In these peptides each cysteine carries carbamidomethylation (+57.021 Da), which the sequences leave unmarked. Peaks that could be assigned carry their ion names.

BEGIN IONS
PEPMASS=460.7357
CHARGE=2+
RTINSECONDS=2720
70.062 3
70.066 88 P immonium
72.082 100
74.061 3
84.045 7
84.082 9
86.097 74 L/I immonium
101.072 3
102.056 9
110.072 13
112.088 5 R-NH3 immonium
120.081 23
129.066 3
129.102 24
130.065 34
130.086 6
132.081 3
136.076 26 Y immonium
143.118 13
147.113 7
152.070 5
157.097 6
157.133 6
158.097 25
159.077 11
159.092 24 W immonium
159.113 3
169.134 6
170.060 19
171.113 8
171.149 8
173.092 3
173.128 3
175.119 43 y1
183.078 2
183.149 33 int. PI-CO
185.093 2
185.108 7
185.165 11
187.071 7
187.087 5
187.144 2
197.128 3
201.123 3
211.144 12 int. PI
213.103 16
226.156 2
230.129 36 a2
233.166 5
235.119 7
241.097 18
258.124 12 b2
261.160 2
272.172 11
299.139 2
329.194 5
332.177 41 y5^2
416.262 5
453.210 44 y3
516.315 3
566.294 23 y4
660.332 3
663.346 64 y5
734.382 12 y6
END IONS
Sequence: WAPIYDR (confidence 0.99)
Molecular formula: C44H61N11O11
Mass error: +1.8 ppm
Backbone bonds with an ion: 5 of 6
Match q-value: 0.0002
Organism: Paracoccus denitrificans
Precursor neutral mass: 919.457 Da
Stretches of unproven order: Y5-D6

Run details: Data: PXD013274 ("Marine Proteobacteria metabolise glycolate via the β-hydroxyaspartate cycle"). Taxon: Paracoccus denitrificans PD1222. The sample: strain: PD1222; material: cells; time: mid-exponential phase; extract: SDS lysate, tryptic peptides (SP3). Peptides were generated by digestion with trypsin. Instrument = Q Exactive.